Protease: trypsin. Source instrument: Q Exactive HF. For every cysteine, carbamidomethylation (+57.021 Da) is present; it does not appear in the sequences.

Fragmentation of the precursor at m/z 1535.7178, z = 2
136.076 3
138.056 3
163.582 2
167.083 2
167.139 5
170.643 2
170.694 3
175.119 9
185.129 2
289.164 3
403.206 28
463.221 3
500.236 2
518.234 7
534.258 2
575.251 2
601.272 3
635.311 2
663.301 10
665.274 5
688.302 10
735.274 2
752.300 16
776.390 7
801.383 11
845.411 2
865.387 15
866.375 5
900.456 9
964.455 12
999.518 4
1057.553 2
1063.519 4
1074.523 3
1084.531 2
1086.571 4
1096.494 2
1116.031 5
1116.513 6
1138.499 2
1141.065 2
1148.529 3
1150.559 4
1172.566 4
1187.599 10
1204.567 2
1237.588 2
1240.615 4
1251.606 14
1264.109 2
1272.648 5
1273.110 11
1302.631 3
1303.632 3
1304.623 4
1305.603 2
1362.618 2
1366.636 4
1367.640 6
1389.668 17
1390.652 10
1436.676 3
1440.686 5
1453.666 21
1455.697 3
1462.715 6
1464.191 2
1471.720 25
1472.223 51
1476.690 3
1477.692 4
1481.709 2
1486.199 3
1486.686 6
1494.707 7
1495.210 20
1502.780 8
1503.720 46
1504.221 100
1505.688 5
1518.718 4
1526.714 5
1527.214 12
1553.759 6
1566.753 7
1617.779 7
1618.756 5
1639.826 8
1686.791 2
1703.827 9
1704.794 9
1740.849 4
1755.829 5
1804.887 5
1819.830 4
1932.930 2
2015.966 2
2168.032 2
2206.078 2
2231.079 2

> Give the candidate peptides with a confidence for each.
ALYDAELSQM(+15.99)QTHISDTSVVLSM(+15.99)DNNR, 99%

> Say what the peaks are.
1504.22 -> precursor-64(2+) 13C, 1503.72 -> precursor-64(2+), 403.21 -> y3, 1453.67 -> y13, 1389.67 -> y13-64, 752.30 -> y6, 865.39 -> y7, 1251.61 -> y11, 1527.21 -> precursor-17(2+), 964.46 -> y8, 663.30 -> b6, 688.30 -> y6-64, 175.12 -> y1, 1704.79 -> b15, 900.46 -> y8-64, 1703.83 -> y15, 1566.75 -> y14, 518.23 -> y4, 776.39 -> b7, 1617.78 -> b14, 1486.69 -> b13-18, 1553.76 -> b14-64, 1367.64 -> b12, 1526.71 -> precursor-18(2+), 1440.69 -> b13-64, 665.27 -> y5, 1755.83 -> b16-64, 1819.83 -> b16, 1740.85 -> y16-64, 1063.52 -> y9, 1304.62 -> y23(2+), 1172.57 -> y21-64(2+), 1150.56 -> y10, 1366.64 -> y12, 601.27 -> y5-64, 1303.63 -> b12-64, 289.16 -> y2, 463.22 -> b4, 1302.63 -> y12-64, 136.08 -> Imm-Y, 1074.52 -> b10-64, 1932.93 -> y17, 2015.97 -> y18-64, 1204.57 -> y21(2+), 635.31 -> a6, 534.26 -> b5, 1138.50 -> b10, 185.13 -> b2, 735.27 -> y6-17, 1686.79 -> b15-18, 845.41 -> b8-18